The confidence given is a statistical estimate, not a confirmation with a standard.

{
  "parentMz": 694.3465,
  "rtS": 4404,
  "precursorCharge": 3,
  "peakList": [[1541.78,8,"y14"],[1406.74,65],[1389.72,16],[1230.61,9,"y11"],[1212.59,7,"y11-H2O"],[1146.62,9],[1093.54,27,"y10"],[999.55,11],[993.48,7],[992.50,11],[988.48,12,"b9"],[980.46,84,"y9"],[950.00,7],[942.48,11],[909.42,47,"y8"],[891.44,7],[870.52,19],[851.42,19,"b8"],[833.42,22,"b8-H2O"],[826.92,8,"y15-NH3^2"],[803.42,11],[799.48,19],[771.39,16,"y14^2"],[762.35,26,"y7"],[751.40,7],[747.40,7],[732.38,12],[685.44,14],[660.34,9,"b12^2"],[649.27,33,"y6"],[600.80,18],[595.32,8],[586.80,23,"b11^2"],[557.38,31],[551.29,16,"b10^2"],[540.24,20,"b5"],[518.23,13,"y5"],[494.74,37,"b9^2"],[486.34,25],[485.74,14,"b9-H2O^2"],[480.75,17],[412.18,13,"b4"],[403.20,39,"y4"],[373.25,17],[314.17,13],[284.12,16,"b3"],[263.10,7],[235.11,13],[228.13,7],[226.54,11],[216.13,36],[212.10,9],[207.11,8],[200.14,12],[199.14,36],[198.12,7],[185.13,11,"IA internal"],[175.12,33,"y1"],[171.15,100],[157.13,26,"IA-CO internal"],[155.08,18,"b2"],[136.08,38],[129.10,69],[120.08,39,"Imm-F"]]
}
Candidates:
#1 PGEQQPLTHIAFIMDGNGR [almost certain]
Formula: C90H141N27O28S
Calculated mass: 2080.0160 Da
Precursor error: +0.8 ppm
Share of listed intensity explained: 47%
Backbone bonds with an ion: 13 of 18
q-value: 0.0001
Protein: Isoprenyl transferase (Ferpe_0069, H9U9N8)
Residues: 2-20
Neutral mass: 2080.018 Da
Residues whose order the peaks leave open: P1-G2, P6-T8, G16-G18
Likely also present: VVDFSKPYFEANQAIVVR (3+, m/z 694.71): 199.14 is b2, 373.25 is y3, 486.34 is y4, 557.38 is y5, 799.48 is y7, 870.52 is y8, 999.55 is y9, 1146.62 is y10, 1406.74 is y12

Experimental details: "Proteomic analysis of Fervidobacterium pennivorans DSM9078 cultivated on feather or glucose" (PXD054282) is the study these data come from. Sampled organism(s): Fervidobacterium pennivorans DSM 9078. enzyme=trypsin. Spectra from Orbitrap Exploris 480.